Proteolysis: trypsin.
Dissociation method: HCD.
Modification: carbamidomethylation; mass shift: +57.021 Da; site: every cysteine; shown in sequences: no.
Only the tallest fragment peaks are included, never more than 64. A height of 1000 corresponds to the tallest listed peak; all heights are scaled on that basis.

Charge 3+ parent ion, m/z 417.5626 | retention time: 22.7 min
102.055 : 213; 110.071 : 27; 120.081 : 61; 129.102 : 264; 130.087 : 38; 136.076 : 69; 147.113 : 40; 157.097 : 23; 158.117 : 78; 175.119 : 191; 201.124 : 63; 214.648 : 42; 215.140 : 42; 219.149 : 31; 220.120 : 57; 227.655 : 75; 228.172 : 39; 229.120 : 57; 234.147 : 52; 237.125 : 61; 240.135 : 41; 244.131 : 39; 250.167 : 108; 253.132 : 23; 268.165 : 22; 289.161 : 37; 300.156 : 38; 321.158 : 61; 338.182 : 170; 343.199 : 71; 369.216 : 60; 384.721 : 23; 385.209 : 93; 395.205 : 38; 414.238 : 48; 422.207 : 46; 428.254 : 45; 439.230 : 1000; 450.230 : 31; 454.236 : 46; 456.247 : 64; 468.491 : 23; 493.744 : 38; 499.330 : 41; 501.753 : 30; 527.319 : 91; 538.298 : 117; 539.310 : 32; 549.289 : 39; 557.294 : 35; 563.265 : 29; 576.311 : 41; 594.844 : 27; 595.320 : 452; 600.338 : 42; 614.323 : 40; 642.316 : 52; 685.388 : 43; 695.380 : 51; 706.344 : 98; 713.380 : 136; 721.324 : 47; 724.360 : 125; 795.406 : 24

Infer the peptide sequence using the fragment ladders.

The 3+ precursor ion, m/z 417.5626, has neutral mass 1249.666 Da.

The y series is read from the C-terminus and starts from water plus a proton (19.018):
y1 175.119: +156.101 = R
y2 338.182: +163.063 = Y
y3 439.230: +101.048 = T
y4 538.298: +99.068 = V
y5 595.320: +57.022 = G
y6 724.360: +129.040 = E
y7 795.406: +71.046 = A
Final y -> MH+: 455.27 = a gap of unknown composition

b series from the N-terminal end, starting value H+ (1.007):
b2 228.172: +227.165 = a mass that would fit K + V
b3 343.199: +115.027 = D
b5 527.319: +184.120 = a mass that would fit A + L/I
b ion 713.380: +186.061 = a mass that would fit W, or A + D, or E + G

b 343.199 plus y 795.406 differs from the neutral mass plus two protons by 113.08 = L/I

From these steps alone: (227.165 Da)DLAEGVTYR. I and L are not distinguished.

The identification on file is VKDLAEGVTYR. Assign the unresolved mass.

227.165 Da is VK, whose residues add up to 227.163.
Peptide mass: 1249.667 Da (calculated).

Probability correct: 99%
Explained peaks: y(3) = 439.230, y(5) = 595.320, int GV-CO = 129.102, E immonium = 102.055, y(1) = 175.119, y(2) = 338.182, b(7) = 713.380, y(6) = 724.360, y(4) = 538.298, y(6)-H2O = 706.344, b(5) = 527.319, b(3) = 343.199, Y immonium = 136.076, int VT = 201.124, y(2)-NH3 = 321.158, y(3) 2+ = 220.120, int DL = 229.120, b(7)-H2O = 695.380, y(3)-NH3 = 422.207, int KDLA = 428.254, a(7) = 685.388, y(10) 2+ = 576.311, b(2) = 228.172, int KD = 244.131, int DLA = 300.156, y(5)-H2O 2+ = 289.161, y(7) = 795.406, int GV = 157.097